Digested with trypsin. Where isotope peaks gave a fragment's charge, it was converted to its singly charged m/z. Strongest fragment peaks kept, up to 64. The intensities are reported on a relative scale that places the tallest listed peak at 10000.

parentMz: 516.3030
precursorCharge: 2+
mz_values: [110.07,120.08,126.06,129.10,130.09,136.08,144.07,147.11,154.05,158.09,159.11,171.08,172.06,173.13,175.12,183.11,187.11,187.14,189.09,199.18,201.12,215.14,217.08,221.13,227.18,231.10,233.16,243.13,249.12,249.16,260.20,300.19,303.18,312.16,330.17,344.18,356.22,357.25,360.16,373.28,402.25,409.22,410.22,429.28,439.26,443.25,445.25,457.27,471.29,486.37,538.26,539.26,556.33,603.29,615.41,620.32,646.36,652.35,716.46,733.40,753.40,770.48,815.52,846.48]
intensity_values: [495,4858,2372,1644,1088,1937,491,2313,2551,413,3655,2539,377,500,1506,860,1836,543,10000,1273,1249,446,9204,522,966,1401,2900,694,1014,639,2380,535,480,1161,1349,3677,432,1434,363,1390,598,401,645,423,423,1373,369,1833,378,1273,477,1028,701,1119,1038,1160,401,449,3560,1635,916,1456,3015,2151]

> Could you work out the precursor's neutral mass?
Neutral mass = 2 × (m/z − 1.00728) = 1030.591 Da.

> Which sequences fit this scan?
* SEVTELLLK	0.99

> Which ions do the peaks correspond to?
y(1) (147.11), y(2) (260.20), y(3) (373.28), y(4) (486.37), y(5) (615.41), y(6) (716.46), y(7) (815.52), b(2) (217.08), y(1)-18 (129.10), y(1)-17 (130.09), a(2) (189.09), internal EVT-18 (312.16), internal EVT (330.17), internal TEL (344.18), internal ELL (356.22), internal VTEL (443.25), internal TELL (457.27)

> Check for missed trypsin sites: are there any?
No site was missed.

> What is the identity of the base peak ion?
m/z 189.09 is a(2): the first 2 residues (SE), charge 1+, minus CO.

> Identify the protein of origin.
Uncharacterized protein DDB_G0283357 isoform X1 (LOC118280276, A0A9R0E345, Spodoptera frugiperda), residues 1042 to 1050; number of other genes with the same peptide: 1.